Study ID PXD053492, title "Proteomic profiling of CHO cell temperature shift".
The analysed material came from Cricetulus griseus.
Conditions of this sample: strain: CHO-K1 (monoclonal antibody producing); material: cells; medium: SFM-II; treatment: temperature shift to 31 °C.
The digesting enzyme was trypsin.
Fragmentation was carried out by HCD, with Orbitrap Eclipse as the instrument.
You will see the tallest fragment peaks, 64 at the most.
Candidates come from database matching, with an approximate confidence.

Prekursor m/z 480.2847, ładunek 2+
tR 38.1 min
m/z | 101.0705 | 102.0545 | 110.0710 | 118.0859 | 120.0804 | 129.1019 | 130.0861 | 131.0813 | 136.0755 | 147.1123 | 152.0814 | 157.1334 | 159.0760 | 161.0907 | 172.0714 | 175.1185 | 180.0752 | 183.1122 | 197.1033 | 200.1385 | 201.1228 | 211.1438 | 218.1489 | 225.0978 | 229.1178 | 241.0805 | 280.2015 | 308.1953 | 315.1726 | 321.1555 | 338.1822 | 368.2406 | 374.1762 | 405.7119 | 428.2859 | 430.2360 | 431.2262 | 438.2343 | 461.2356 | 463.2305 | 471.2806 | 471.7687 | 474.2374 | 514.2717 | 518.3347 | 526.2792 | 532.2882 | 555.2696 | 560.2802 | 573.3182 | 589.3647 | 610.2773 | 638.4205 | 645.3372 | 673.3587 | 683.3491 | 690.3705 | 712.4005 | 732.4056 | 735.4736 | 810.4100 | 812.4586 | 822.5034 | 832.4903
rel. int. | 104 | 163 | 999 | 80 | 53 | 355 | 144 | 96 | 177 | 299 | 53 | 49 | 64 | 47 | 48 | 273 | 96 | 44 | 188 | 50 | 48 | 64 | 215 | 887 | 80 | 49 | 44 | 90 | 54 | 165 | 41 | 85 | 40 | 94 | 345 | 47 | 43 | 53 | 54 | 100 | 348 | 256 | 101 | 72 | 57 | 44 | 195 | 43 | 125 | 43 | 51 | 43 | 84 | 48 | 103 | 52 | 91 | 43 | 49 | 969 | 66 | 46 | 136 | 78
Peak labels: 110.0710 -> immonium H, 129.1019 -> y(1)-18, 130.0861 -> y(1)-17, 147.1123 -> y(1), 197.1033 -> a(2), 200.1385 -> y(2)-18, 201.1228 -> y(2)-17, 211.1438 -> int PI, 218.1489 -> y(2), 225.0978 -> b(2), 308.1953 -> int PPI, 315.1726 -> b(6)^2, 368.2406 -> y(7)^2, 428.2859 -> y(4), 471.2806 -> parent-18^2, 471.7687 -> parent-17^2, 514.2717 -> b(5)-18, 518.3347 -> int PPIPL, 532.2882 -> b(5), 589.3647 -> int PPIPLA, 638.4205 -> y(6), 735.4736 -> y(7), 822.5034 -> y(8)
Proposed sequence: HSPPIPLAK
Estimated probability: 99%
Close rivals: none found
Formula: C45H74N12O11; Backbone bonds with an ion: 7 of 8; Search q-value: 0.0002